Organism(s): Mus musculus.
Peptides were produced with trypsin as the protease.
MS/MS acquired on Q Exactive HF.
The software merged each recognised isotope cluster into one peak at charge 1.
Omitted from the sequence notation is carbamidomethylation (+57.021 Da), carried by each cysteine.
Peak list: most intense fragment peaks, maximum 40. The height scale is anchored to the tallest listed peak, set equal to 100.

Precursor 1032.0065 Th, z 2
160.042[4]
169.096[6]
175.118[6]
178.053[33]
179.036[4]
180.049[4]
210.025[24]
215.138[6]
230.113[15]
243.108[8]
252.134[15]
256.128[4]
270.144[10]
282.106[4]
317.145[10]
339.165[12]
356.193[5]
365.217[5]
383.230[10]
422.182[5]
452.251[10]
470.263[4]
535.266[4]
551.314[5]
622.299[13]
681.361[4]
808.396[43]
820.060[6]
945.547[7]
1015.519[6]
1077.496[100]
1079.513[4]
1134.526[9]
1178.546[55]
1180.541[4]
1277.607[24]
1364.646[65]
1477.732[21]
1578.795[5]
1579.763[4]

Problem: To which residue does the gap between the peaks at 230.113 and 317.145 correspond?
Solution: Gap 87.032: serine (S), residue mass 87.032.

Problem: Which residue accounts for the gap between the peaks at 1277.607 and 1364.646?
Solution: The separation is 87.039, consistent with serine (S) at residue mass 87.032.

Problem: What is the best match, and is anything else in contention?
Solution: TQSPATLSVTPGDSVSLSCR
Confidence: 99%

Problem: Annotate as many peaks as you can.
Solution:
175.118: y1
422.182: y3
535.266: y4
622.299: y5
808.396: y7
1077.496: y10
1178.546: y11
1277.607: y12
1364.646: y13
1477.732: y14
230.113: b2
317.145: b3
681.361: b7-H2O
169.096: PA internal
215.138: TL internal
252.134: PAT-H2O internal
256.128: SPA internal
270.144: PAT internal
383.230: PATL internal
470.263: PATLS internal

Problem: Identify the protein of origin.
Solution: Anti-BaP1 metalloproteinase (V9VBZ0), residues 133 to 152 (shared; other genes: 1).

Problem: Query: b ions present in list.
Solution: b2 and b3.

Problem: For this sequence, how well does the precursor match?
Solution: The calculated m/z comes out at 1032.0073, for an error of -0.8 ppm.